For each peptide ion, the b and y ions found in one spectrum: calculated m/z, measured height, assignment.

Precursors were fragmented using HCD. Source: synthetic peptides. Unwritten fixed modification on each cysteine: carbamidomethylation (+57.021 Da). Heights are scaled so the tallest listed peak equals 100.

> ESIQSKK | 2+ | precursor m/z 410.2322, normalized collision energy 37
147.113 97 y1
217.082 16 b2
275.208 48 y2
302.195 6 y5^2+
345.711 7 y6^2+
362.240 100 y3
490.298 68 y4
603.382 30 y5
673.352 4 b6
690.414 20 y6

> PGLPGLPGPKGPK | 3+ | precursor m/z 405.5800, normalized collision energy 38
147.113 6 y1
155.081 100 b2
244.166 5 y2
263.671 2 y5^2+
268.166 30 b3
292.182 1 y6^2+
301.187 22 y3
340.708 17 y7^2+
365.218 2 b4
422.240 19 b5
429.282 4 y4
474.287 3 y10^2+
526.335 17 y5
535.324 3 b6
583.356 28 y6
680.409 50 y7
793.493 2 y8
850.515 5 y9
947.567 1 y10

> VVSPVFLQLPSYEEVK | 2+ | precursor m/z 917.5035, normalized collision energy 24
147.113 5 y1
199.144 10 b2
246.181 4 y2
286.176 8 b3
375.224 3 y3
383.229 4 b4
482.297 6 b5
504.266 2 y4
629.366 9 b6
676.858 1 y11^2+
742.450 12 b7
774.919 100 y13^2+
818.435 70 y14^2+
851.415 71 y7
867.969 1 y15^2+
870.508 11 b8
964.499 32 y8
983.592 17 b9
1092.557 33 y9
1205.641 31 y10
1352.710 29 y11
1451.778 3 y12
1548.831 12 y13
1635.863 9 y14

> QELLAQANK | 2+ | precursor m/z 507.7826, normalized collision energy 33
147.113 14 y1
230.629 1 y4^2+
258.108 23 b2
261.156 27 y2
266.148 1 y5^2+
322.690 4 y6^2+
332.193 33 y3
371.193 12 b3
379.232 2 y7^2+
460.251 24 y4
484.277 1 b4
531.289 100 y5
555.314 2 b5
644.373 47 y6
683.372 1 b6
754.409 1 b7
757.457 34 y7
868.452 2 b8
886.499 5 y8

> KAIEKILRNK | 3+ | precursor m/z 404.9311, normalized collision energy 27
147.113 19 y1
322.216 10 y5^2+
386.264 9 y6^2+
417.257 6 y3
442.266 6 b4
450.785 13 y7^2+
507.327 22 y8^2+
530.341 37 y4
533.840 5 b9^2+
542.846 100 y9^2+
570.361 10 b5
643.425 17 y5
771.520 10 y6
900.562 5 y7

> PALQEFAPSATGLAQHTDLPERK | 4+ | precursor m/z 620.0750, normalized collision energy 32
147.113 2 y1
169.097 14 b2
265.158 2 y4^2+
282.181 12 b3
303.214 9 y2
321.700 3 y5^2+
410.240 31 b4
489.263 8 y13^3+
498.267 15 y8^2+
529.309 34 y4
539.282 100 b5
562.296 10 y9^2+
574.304 99 y16^3+
597.815 24 y10^2+
597.983 2 y17^3+
642.393 35 y5
654.357 17 y11^2+
682.868 60 y12^2+
686.351 61 b6
733.392 62 y13^2+
757.388 71 b7
768.910 52 y14^2+
770.401 4 y21^3+
812.426 73 y15^2+
858.468 24 y7
860.936 98 b17^2+
860.952 98 y16^2+
896.471 8 y17^2+
941.473 6 b9
995.527 19 y8
1012.510 5 b10
1123.585 10 y9
1194.623 11 y10
1307.707 1 y11
1364.728 3 y12

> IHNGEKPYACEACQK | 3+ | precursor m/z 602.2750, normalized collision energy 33
147.113 14 y1
251.150 100 b2
275.171 6 y2
365.193 13 b3
435.202 18 y3
470.238 4 b8^2+
506.239 17 y4
551.257 10 b5
563.736 18 y9^2+
627.784 14 y10^2+
635.282 14 y5
679.352 5 b6
685.812 6 b12^2+
720.816 19 y12^2+
777.837 94 y13^2+
795.312 34 y6
846.367 6 y14^2+
866.349 39 y7
1029.413 18 y8
1126.466 80 y9

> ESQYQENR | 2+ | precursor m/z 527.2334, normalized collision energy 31
175.119 5 y1
289.162 27 y2
355.167 5 y5^2+
418.204 46 y3
546.263 67 y4
709.326 100 y5
837.385 13 y6